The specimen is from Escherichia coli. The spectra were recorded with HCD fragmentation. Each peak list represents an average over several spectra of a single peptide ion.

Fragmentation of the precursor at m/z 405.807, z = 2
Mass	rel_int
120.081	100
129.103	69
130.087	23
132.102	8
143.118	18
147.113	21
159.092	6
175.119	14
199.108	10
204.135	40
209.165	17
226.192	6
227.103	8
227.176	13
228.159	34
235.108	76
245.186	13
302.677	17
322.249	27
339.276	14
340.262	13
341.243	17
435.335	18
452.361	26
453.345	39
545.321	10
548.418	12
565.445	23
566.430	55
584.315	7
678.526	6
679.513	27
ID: LLLLIIL
Estimated confidence: long shot, 25%
Other possibilities: ILILLIL - long shot, 15%; LLIILLL - long shot, 15%; LIILLLL - long shot, 15%
I/L variants: identical fragment masses.
Ion assignments, assuming the first: 132.102 y1; 209.165 b2-18; 227.176 b2; 245.186 y2; 322.249 b3-18; 340.262 b3; 435.335 b4-18; 453.345 b4; 548.418 b5-18; 566.430 b5; 679.513 b6